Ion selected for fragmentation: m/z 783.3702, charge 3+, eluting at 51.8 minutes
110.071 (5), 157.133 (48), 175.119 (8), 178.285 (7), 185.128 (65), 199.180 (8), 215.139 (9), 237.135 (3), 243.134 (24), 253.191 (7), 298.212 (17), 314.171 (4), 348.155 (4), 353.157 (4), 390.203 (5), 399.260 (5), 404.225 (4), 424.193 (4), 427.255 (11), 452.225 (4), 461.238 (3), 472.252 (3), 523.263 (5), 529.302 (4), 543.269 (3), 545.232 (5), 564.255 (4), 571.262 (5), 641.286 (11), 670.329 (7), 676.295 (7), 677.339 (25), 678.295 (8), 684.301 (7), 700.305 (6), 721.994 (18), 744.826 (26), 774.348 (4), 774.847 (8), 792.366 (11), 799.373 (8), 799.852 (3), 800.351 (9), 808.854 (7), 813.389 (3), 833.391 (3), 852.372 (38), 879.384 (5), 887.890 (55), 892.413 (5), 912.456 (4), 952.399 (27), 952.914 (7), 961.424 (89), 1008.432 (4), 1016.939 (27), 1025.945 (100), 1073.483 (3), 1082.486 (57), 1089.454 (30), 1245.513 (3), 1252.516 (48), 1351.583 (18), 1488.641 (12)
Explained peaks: 1025.95 (y16^2+); 961.42 (y15^2+); 185.13 (b2); 1082.49 (y17^2+); 887.89 (y14^2+); 1252.52 (y9); 157.13 (a2); 852.37 (y13^2+); 1089.45 (y8); 952.40 (y7); 1016.94 (y16-H2O^2+); 744.83 (y11^2+); 677.34 (y5); 243.13 (int. IE); 1351.58 (y10); 721.99 (y17^3+); 298.21 (b3); 1488.64 (y11); 792.37 (y6); 427.26 (b4); 215.14 (int. IE-CO); 175.12 (y1); 676.30 (y10^2+); 684.30 (y16^3+); 952.91 (y15-NH3^2+); 808.85 (y12^2+); 545.23 (y8^2+); 110.07 (imm(H)); 879.38 (y14-NH3^2+); 399.26 (a4); 390.20 (int. IEF); 348.16 (int. EFA); 353.16 (int. SQH); 404.23 (y3); 564.26 (y4); 774.35 (y6-H2O); 452.23 (int. SQHV); 424.19 (int. ASQH); 1073.48 (y17-H2O^2+); 461.24 (int. IEFA); 237.14 (int. HV); 799.85 (y12-H2O^2+)
Match: ALIEFASQHVYHC[Carbamidomethyl]DLC[Carbamidomethyl]TQR (confidence 0.99)
Chemical formula: C101H154N30O31S2 | Error: +2.1 ppm | Matched intensity: 87% | Bond coverage: 16 of 18 | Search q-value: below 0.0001 | Source protein: Pleckstrin homology domain-containing family M member 1 (PLEKHM1, Q9Y4G2) | Position in protein: 979-997 | Organism: Homo sapiens | Neutral mass: 2347.089 Da

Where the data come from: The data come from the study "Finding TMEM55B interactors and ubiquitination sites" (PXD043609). The sample was taken from Homo sapiens. Recorded for this sample: strain: U2OS; material: cells; genotype: overexpression of TMEM55B-GFP; extract: GFP immunoprecipitation, gel bands. The proteins underwent trypsin digestion. For these measurements the instrument was Orbitrap Fusion Lumos and fragmentation was done by HCD.